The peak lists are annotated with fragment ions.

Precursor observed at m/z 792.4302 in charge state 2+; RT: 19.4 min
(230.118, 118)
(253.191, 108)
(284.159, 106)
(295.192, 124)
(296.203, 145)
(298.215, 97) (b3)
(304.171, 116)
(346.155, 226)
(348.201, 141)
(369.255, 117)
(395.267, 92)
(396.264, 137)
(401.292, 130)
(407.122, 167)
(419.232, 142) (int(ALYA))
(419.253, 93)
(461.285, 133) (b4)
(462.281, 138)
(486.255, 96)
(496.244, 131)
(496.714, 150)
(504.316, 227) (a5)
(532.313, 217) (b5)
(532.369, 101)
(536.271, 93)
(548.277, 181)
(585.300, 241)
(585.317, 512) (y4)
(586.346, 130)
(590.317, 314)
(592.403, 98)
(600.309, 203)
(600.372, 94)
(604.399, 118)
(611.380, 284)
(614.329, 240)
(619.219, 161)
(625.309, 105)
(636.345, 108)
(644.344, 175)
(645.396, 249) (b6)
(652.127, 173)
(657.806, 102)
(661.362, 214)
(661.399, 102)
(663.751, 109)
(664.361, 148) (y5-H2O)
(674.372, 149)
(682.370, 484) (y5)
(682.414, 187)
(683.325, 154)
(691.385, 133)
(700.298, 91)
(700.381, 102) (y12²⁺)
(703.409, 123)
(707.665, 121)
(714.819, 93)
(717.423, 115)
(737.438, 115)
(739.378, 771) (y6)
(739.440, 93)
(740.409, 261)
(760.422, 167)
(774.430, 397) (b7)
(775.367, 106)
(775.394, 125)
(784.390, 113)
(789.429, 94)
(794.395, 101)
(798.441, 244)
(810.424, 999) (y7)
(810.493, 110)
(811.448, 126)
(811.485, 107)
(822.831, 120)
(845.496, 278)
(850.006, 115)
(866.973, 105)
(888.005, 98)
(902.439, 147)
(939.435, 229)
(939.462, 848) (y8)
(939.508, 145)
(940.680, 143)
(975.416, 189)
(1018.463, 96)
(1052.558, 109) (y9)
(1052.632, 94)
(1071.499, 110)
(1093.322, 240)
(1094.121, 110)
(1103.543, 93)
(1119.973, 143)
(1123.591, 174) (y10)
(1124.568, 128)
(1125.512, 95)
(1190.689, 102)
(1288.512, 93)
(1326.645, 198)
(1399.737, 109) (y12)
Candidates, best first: {"LALYALEAGPE[Dehydrated]WIR": "80%"}
Observed mass: 1582.846 Da

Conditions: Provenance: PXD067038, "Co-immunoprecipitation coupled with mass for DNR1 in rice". The biological material was derived from Oryza sativa. Conditions of this sample: strain: Zhonghua 11; genotype: pAct::DNR1-Flag transgenic; treatment: anti-Flag co-immunoprecipitation of DNR1-Flag; extract: anti-Flag immunoprecipitate, gel band. Digestion of the proteins employed trypsin. Measured on autoflex (CID).